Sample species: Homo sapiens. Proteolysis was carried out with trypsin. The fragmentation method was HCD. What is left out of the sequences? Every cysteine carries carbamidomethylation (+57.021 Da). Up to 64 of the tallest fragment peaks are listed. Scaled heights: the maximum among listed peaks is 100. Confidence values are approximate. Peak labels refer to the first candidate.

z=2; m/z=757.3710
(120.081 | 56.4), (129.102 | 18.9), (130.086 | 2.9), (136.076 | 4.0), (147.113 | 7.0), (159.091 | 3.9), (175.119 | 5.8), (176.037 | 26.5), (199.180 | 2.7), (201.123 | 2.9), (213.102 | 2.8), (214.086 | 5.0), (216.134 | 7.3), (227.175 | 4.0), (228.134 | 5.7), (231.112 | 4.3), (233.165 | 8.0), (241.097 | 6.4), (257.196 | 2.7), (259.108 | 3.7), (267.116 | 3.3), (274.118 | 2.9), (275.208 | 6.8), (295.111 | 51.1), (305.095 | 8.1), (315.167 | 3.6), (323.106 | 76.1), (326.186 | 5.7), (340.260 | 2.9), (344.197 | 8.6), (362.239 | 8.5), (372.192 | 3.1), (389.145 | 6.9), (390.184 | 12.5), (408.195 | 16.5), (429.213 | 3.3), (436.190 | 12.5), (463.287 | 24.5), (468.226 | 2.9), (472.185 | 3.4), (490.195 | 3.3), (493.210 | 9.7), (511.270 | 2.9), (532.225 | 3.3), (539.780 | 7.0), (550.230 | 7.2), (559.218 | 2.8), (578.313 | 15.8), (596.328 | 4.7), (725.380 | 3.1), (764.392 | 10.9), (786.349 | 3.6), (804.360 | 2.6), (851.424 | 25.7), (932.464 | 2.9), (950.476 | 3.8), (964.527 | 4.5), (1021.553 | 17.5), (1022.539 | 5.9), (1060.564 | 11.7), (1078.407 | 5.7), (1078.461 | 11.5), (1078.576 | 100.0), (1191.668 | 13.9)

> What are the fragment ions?
  120.081 Imm-F
  129.102 y1-H2O
  130.086 y1-NH3
  147.113 y1
  159.091 Imm-W
  228.134 int GGL
  257.196 y2-H2O
  275.208 y2
  315.167 int GGLS
  362.239 y3
  372.192 b3-CH4SO
  389.145 int SWD
  408.195 a3
  429.213 b4-CH4SO
  436.190 b3
  463.287 y4
  490.195 int SWDT
  493.210 b4
  511.270 y9²⁺
  532.225 b5-H2O
  539.780 y10²⁺
  550.230 b5
  578.313 y5
  764.392 y6
  851.424 y7

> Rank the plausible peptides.
(+42.01)-M(+15.99)FVGGLSWDTSKK [99%]